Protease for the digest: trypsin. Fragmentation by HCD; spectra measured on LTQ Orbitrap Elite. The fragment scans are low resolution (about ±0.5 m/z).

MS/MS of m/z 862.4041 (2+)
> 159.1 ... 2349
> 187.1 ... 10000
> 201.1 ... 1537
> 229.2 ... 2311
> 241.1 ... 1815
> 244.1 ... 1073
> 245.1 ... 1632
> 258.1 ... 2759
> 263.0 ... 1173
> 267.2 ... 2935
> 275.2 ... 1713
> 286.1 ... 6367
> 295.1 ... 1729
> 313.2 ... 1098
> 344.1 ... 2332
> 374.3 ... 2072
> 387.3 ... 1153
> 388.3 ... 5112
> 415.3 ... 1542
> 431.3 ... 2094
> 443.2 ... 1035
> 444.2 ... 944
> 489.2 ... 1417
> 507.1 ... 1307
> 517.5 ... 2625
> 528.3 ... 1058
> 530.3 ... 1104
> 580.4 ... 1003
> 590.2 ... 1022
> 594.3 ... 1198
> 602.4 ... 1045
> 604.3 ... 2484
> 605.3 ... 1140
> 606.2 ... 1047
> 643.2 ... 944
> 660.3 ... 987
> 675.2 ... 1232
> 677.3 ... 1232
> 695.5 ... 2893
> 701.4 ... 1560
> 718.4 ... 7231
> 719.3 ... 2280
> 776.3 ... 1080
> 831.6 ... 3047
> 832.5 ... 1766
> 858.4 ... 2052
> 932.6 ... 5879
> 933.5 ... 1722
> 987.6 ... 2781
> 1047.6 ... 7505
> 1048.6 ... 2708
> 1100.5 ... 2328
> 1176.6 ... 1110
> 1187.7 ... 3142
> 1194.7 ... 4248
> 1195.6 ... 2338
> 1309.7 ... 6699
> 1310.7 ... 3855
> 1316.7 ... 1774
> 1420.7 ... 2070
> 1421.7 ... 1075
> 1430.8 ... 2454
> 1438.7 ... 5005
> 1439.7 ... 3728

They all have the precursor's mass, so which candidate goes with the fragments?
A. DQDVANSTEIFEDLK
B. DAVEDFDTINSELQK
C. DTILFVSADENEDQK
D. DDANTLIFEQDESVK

The answer is DAVEDFDTINSELQK, option B.

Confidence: very strong, 99%
Peak assignments: 275.2 [y2+], 388.3 [y3+], 517.5 [y4+], 604.3 [y5+], 718.4 [y6+], 831.6 [y7+], 932.6 [y8+], 1047.6 [y9+], 1194.7 [y10+], 1309.7 [y11+], 1438.7 [y12+], 187.1 [b2+], 286.1 [b3+], 415.3 [b4+], 530.3 [b5+], 677.3 [b6+], 701.4 [y6-NH3+], 1176.6 [y10-H2O+], 1420.7 [y12-H2O+], 159.1 [a2+], 387.3 [a4+], 258.1 [a3+ or y2-NH3+], 605.3 [y5+ iso1], 719.3 [y6+ iso1], 832.5 [y7+ iso1], 933.5 [y8+ iso1], 1048.6 [y9+ iso1], 1195.6 [y10+ iso1], 1310.7 [y11+ iso1], 1439.7 [y12+ iso1]